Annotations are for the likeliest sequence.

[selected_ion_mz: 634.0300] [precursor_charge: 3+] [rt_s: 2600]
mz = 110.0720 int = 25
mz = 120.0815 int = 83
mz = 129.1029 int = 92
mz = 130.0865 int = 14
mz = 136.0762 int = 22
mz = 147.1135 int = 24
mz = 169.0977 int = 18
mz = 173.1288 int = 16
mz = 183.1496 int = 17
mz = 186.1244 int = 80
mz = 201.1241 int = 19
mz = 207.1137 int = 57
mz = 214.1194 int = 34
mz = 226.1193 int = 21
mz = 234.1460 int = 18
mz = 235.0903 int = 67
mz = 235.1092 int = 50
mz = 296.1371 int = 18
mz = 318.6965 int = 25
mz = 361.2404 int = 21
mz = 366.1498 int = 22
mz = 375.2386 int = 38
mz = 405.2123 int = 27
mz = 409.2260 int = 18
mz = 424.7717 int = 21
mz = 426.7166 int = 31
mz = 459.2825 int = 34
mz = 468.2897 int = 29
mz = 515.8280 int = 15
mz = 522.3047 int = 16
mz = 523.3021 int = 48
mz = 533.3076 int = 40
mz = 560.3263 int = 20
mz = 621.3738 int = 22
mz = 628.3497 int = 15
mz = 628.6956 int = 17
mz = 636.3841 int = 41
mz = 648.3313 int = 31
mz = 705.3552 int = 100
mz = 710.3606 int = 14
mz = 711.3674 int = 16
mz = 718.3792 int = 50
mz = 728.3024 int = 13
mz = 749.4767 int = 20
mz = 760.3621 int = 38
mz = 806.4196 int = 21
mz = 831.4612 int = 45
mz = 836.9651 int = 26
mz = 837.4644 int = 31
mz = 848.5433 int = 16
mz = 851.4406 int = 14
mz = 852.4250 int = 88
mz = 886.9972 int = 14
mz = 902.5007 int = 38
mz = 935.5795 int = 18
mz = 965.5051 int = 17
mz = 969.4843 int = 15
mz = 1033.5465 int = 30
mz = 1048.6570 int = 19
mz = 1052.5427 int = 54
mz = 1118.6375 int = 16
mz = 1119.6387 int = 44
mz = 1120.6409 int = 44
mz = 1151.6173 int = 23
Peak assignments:
  147.1135 y(1)
  234.1460 y(2)
  405.2123 y(4)
  533.3076 y(5)
  648.3313 y(6)
  705.3552 y(7)
  852.4250 y(8)
  426.7166 y(8)++
  965.5051 y(9)
  1052.5427 y(10)
  1151.6173 y(11)
  836.9651 y(16)++
  523.3021 b(5)
  636.3841 b(6)
  318.6965 b(6)++
  749.4767 b(7)
  375.2386 b(7)++
  848.5433 b(8)
  424.7717 b(8)++
  935.5795 b(9)
  468.2897 b(9)++
  1048.6570 b(10)
  129.1029 y(1)-H2O
  130.0865 y(1)-NH3
  459.2825 b(9)-H2O++
  515.8280 b(10)-H2O++
  628.3497 prec-NH3+++
  173.1288 internal-VT-CO
  186.1244 internal-KG
  201.1241 internal-VT
  296.1371 internal-TGH
  110.0720 H immonium
  120.0815 F immonium
  837.4644 y(16)++ iso1
Proposed peptides:
1. KVTGHILVSLFGN[Deamidated]KGNSK, 0.99
Modifications: deamidation on N13
Molecular formula: C85H142N24O25
Theoretical neutral mass: 1899.0578 Da
Precursor mass error: +5.5 ppm
Species: Homo sapiens
Residues the ladder does not order: K1-V2, T3-H5, G15-N16

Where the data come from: Sampled organism(s): Homo sapiens. The digesting enzyme was trypsin. Fragmentation type: HCD.